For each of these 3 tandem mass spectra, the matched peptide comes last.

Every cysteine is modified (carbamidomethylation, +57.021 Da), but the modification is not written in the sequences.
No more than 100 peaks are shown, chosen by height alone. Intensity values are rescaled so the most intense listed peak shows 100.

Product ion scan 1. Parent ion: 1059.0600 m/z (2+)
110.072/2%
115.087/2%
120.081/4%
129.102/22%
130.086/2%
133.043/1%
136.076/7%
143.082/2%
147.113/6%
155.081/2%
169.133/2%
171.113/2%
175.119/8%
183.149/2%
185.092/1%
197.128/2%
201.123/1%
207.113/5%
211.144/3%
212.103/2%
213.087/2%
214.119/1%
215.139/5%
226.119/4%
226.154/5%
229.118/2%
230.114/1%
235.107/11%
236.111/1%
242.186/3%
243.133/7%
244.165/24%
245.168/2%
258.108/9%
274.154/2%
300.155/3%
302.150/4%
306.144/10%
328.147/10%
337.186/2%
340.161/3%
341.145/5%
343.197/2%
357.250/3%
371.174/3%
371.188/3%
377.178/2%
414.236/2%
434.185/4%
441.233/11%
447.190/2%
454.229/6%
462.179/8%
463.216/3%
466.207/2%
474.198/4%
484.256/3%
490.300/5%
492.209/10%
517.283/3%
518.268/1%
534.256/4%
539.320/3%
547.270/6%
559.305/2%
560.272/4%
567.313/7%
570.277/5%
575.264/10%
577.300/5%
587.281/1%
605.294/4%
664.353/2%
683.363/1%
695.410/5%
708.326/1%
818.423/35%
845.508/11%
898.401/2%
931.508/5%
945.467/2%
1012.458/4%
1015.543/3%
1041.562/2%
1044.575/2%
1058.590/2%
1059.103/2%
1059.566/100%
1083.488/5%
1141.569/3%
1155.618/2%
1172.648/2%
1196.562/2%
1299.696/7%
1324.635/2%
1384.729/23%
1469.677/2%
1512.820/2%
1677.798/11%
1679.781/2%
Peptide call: YAAADLKPDQLLPGFCLPK [99%]
Explained peaks: imm. F 120.081; y1-H2O 129.102; y1-NH3 130.086; imm. C(cam) 133.043; imm. Y 136.076; y1 147.113; a2 207.113; internal AAA 214.119; y2-H2O 226.154; b2 235.107; b2 13C 236.111; y2 244.165; y2 13C 245.168; internal AAD 258.108; internal ADL 300.155; internal PGF 302.150; b3 306.144; internal PDQ 341.145; y3 357.250; internal CLP 371.174; internal AADL 371.188; b4 377.178; internal PDQL 454.229; internal PGFC 462.179; b5-H2O 474.198; b5 492.209; y4 517.283; internal PDQLL 567.313; internal PGFCL 575.264; a6 577.300; b6-H2O 587.281; b6 605.294; y5 664.353; y7 818.423; y8 931.508; b9 945.467; y10-NH3 1155.618; y10 1172.648; b12 1299.696; y12 1384.729; y13 1512.820

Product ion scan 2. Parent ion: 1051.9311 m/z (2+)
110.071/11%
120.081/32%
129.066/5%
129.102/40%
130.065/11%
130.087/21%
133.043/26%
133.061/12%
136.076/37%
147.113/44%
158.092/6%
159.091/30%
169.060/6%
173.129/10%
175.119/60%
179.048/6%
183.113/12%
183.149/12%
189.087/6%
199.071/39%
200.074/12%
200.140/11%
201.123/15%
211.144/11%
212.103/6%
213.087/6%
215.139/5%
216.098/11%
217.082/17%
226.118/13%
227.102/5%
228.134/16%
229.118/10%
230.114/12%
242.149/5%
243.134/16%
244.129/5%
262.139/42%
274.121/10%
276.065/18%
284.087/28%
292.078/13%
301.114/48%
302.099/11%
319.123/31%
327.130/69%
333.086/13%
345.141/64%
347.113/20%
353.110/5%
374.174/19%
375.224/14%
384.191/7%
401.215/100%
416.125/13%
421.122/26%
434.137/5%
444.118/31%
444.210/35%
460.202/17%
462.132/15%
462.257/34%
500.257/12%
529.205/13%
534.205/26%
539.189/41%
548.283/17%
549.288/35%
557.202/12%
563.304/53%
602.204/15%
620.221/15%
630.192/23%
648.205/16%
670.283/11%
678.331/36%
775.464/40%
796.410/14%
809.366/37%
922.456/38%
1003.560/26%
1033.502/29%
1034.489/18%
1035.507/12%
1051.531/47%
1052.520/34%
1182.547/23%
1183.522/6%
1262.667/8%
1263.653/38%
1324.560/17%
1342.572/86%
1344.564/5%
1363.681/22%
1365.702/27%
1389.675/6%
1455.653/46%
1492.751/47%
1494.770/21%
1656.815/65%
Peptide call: EGDCWICMELMDTSLDK [99%]
Explained peaks: y1-H2O 129.102; y1-NH3 130.087; imm. C(cam) 133.043; y1 147.113; imm. W 159.091; b2-H2O 169.060; y2-H2O 244.129; y2 262.139; b3-H2O 284.087; b3 302.099; internal GDC 333.086; internal MEL 374.174; y3 375.224; internal CME 421.122; a4 434.137; b4-H2O 444.118; internal CWI 460.202; b4 462.132; y4 462.257; internal ICME 534.205; y5 563.304; a5 620.221; b5-H2O 630.192; b5 648.205; y6 678.331; y7 809.366; y8 922.456; y10 1182.547; y11-H2O 1324.560; y11 1342.572; y12 1455.653

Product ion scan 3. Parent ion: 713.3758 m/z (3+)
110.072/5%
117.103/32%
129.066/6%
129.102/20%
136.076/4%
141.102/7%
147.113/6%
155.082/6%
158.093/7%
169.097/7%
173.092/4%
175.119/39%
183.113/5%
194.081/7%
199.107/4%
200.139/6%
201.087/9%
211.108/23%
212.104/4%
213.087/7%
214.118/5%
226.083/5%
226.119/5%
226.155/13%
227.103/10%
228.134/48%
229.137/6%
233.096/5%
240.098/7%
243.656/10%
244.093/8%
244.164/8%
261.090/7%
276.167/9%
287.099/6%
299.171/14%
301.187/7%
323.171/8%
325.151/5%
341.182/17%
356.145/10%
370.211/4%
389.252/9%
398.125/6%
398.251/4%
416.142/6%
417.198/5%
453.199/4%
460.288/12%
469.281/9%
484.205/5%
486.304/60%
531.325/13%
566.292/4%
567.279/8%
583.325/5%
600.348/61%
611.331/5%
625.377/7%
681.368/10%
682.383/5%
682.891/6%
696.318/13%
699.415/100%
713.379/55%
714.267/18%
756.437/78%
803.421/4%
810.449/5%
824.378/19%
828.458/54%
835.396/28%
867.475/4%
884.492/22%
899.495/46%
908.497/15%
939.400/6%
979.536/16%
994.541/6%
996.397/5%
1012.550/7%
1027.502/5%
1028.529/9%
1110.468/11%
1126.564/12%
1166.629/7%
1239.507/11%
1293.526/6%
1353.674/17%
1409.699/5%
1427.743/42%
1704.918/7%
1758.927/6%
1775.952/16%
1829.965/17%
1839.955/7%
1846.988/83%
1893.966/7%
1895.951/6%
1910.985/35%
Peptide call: VQAAVRPADAM[Oxidation]QQGPAAATLR [99%]
Explained peaks: y1-NH3 158.093; y1 175.119; a2 200.139; b2-NH3 211.108; internal AAA 214.118; internal GPA 226.119; b2 228.134; b2 13C 229.137; b3 299.171; b4 370.211; y3 389.252; internal AAVR 398.251; y4 460.288; b5 469.281; y5 531.325; b6 625.377; y7-NH3 682.383; y7 699.415; precursor+++ 713.379; y8 756.437; y9-NH3 867.475; y9 884.492; b9 908.497; b10 979.536; y10-H2O 994.541; y10 1012.550; b11 1126.564; y12-CH4SO 1166.629; y17-CH4SO 1704.918; y18-CH4SO 1775.952; y18 1839.955; y19-CH4SO 1846.988; y19-NH3 1893.966; y19 1910.985

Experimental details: Species in the dataset: Spodoptera frugiperda and Trichoplusia ni. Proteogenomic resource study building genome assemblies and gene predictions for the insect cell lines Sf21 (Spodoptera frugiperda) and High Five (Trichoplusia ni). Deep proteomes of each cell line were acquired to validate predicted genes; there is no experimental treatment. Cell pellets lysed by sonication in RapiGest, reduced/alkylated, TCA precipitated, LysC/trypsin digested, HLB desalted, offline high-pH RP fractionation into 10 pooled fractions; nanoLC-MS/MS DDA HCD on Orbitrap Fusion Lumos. Protease used: trypsin. Charge deconvolution was applied to those fragments whose charge was readable.